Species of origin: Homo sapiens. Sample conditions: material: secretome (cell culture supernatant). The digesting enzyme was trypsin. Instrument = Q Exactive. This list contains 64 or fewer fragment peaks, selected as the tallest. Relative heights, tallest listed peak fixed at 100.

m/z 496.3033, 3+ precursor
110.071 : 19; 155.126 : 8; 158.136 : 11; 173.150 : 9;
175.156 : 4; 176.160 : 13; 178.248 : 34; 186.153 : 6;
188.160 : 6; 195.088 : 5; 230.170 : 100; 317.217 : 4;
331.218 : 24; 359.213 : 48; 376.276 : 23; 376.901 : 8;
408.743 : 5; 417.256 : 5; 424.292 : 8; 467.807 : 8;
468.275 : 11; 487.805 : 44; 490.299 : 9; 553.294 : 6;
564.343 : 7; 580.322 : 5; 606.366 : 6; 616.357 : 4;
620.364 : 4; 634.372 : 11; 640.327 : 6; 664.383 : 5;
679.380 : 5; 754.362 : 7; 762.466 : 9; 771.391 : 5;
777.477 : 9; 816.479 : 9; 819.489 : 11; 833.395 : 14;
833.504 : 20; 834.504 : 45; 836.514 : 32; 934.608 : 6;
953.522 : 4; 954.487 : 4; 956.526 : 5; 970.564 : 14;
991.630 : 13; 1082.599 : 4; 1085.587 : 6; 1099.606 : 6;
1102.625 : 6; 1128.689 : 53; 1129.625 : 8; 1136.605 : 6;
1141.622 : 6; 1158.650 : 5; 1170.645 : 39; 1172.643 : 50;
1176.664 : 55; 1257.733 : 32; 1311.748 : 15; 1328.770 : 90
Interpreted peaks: 110.071: immonium H | 230.170: cleaved tag | 331.218: a1 | 359.213: b1 | 376.276: y1 | 376.901: y6+++ | 424.292: y3++ | 467.807: y4++ | 468.275: a2 | 487.805: y5-NH3++ | 490.299: p-H2O+++ | 553.294: b3 | 616.357: int(GSNK[TMT6plex]) | 640.327: b4 | 754.362: b5 | 934.608: y4 | 991.630: y5 | 1128.689: y6
Best hit: [TMT6plex]-EHGSNK[TMT6plex]K[TMT6plex]
Confidence in the match: 0.99
Molecular formula: C56[13C]12H114N15[15N]3O18
Cleavages seen: 6 of 6
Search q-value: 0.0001